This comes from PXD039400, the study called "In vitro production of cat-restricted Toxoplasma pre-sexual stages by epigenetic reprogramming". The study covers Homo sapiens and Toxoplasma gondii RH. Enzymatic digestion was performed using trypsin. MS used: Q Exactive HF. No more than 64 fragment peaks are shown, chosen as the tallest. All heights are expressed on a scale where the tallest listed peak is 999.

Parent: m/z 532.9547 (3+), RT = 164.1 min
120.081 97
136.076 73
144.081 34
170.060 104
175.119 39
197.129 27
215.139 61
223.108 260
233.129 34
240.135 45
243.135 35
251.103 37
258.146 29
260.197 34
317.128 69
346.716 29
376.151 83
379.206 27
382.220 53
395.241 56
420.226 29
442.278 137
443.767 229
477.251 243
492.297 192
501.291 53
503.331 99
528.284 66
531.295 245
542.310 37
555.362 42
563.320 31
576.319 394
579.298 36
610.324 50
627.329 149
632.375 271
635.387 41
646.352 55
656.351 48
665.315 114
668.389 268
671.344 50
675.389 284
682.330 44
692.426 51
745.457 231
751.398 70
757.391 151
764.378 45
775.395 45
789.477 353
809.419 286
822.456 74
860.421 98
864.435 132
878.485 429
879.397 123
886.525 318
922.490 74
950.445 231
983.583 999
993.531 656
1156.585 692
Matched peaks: 260.20 [y2 +IK] | 420.23 [y3 +C(cam)] | 477.25 [y4 +G] | 576.32 [y5 +V] | 675.39 [y6 +V] | 822.46 [y7 +F] | 627.33 [y11^2+] | 775.40 [b7] | 528.28 [b5-18] | 656.35 [b6-18] | 757.39 [b7-18] | 120.08 [imm. F]
Peptide candidates:
* FPVTTQTFVVGC(cam)IK (confidence 0.99)
Mods: carbamidomethylation on C12 | Chemical formula: C74H117N17O20S | Calculated mass: 1595.8382 Da | Measured neutral mass: 1595.842 Da
Another precursor seems to contribute: LEGSLLPPPHIPGIR, 3+, precursor 532.65. Ions: 175.12 [y1] | 243.14 [b2] | 442.28 [y4] | 555.36 [y5] | 789.48 [y7] | 886.53 [y8] | 983.58 [y9]